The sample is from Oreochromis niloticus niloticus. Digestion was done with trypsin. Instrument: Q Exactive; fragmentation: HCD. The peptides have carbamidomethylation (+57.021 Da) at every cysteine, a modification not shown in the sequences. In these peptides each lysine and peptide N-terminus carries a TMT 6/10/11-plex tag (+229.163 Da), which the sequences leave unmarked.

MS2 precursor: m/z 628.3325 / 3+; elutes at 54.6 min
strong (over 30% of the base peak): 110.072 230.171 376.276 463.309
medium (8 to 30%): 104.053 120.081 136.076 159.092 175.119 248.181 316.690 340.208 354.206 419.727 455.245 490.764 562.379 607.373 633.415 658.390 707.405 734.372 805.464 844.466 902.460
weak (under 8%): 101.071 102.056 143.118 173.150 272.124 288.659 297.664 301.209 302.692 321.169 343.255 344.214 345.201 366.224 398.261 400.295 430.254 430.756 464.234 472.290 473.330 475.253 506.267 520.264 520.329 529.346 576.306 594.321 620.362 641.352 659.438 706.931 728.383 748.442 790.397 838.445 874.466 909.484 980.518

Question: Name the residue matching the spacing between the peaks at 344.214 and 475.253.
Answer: The difference is 131.039, which corresponds to methionine (M), residue mass 131.040.

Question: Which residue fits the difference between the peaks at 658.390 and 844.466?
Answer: Difference 186.076, in line with tryptophan (W) (residue mass 186.079).

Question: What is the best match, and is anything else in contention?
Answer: NMTTGPAHWELLQR
Chance of being right: 0.99
Next best: n/a

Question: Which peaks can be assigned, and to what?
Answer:
m/z 175.119: y1
m/z 529.346: y4
m/z 658.390: y5
m/z 844.466: y6
m/z 344.214: b1
m/z 475.253: b2
m/z 576.306: b3
m/z 734.372: b5
m/z 902.460: b7
m/z 520.264: b8^2
m/z 874.466: a7
m/z 101.071: imm. Q
m/z 102.056: imm. E
m/z 104.053: imm. M
m/z 110.072: imm. H
m/z 159.092: imm. W
m/z 230.171: tag ion